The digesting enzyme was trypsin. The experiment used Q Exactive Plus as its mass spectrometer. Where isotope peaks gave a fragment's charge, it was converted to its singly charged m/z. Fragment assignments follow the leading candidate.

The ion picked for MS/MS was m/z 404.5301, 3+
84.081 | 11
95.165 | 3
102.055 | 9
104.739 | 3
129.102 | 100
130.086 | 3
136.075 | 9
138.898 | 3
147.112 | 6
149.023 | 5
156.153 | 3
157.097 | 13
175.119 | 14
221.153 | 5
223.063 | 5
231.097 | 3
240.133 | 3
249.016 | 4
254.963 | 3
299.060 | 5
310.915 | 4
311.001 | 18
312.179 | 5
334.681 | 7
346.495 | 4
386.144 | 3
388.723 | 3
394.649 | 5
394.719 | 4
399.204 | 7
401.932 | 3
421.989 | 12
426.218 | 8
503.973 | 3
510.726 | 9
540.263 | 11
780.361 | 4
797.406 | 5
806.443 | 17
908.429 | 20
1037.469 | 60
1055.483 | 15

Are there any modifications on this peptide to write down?
Negative.

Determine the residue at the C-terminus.
R, that is, arginine.

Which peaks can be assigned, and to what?
175.119  y1 +R
312.179  y2 +H
426.218  y3 +N
540.263  y4 +N
334.681  y5(2+) +K
797.406  y6 +E
399.204  y6(2+)
1055.483  y8 +EE
157.097  b2 +GV
1037.469  b9
780.361  y6-NH3
908.429  y7-H2O
510.726  b9-NH3(2+)
129.102  a2
84.081  Imm-K-NH3
102.055  Imm-E

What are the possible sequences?
GVEEEKNNHR
Confidence: confident

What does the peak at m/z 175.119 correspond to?
What appears at m/z 175.119 is y1, namely the last residue (R), charge 1+.

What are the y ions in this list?
y1, y2, y3, y4, y5, y6 and y8.